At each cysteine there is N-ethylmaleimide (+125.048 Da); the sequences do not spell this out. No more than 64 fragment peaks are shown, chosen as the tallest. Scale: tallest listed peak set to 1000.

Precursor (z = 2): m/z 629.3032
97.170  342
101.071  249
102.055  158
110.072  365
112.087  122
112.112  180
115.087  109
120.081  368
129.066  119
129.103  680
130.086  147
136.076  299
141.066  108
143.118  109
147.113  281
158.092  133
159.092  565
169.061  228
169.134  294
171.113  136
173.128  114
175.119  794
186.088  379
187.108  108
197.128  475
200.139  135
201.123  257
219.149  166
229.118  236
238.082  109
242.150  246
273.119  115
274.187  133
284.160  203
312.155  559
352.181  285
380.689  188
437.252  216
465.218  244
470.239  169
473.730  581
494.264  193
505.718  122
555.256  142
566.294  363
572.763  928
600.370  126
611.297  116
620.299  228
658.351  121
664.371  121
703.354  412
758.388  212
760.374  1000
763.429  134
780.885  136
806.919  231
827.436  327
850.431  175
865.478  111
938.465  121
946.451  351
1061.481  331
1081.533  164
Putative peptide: (+26.02)-IGDWGHEYVR
Confidence in the match: 65%
Alternative assignments: something else (confidence 35%)
Precursor neutral mass: 1256.592 Da
Interpreted peaks:
mz,ion
175.119,y1
274.187,y2
437.252,y3
566.294,y4
703.354,y5
352.181,y5++
760.374,y6
380.689,y6++
946.451,y7
473.730,y7++
1061.481,y8
197.128,b2
312.155,b3
555.256,b5
158.092,y1-NH3
465.218,y7-NH3++
112.112,a1
169.134,a2
284.160,a3
620.299,parent-H2O++
102.055,immonium E
110.072,immonium H
112.087,immonium R-NH3
136.076,immonium Y
159.092,immonium W

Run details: Sampled organism(s): Drosophila melanogaster. Sample details: strain: S2R+; material: cells; genotype: control knockdown (lacZ dsRNA). For digestion, trypsin was used. Fragment spectra were generated by HCD and measured on Q Exactive Plus.